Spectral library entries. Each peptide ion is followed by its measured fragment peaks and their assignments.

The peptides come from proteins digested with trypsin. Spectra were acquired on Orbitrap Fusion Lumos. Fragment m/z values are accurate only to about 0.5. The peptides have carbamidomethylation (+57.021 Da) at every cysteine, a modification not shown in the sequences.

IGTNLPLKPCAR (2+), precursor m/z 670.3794
110.08 250
111.08 24
115.11 42
116.13 14
129.13 49
130.11 34
131.08 10
136.07 15
147.09 35
155.13 16
156.99 16
159.19 10
171.12 31 b2
173.17 11
175.11 43 y1
183.21 35
197.15 18
198.08 41
199.17 14
200.09 39
203.18 53
204.07 22
205.06 37
210.18 10
211.14 30
215.17 14
216.12 43
218.25 30
223.13 15
226.14 321
227.17 216
228.14 36
229.12 44 y2-NH3
232.28 10
235.10 19
238.27 10
239.23 19
241.06 11
242.03 10
243.15 64
244.18 40
245.07 16
246.08 21 y2
273.12 66
274.16 80
275.06 54
297.13 311
298.15 330
341.19 72
343.15 74
354.18 79
355.18 64
358.14 77 a4
368.20 83 b4-H2O
380.12 67
386.26 116 b4
421.18 131 y7++
439.25 76
440.21 176
451.25 118
467.25 107
468.24 236 b9++
499.21 188 b5
500.27 346
503.23 254 y4
540.36 61
548.98 23
552.56 19
585.34 50
604.48 38
605.40 29
613.83 61 y11++
631.19 79 y5
652.34 25
655.42 49
661.46 136 precursor-H2O++
744.36 45 y6
802.25 14
805.33 17
813.38 16
824.38 50 y7-NH3
831.27 29
841.41 999 y7
842.67 28
862.43 37
863.34 31
942.46 11
954.52 22 y8
958.36 24
959.49 93
960.47 120
How sure: 0.99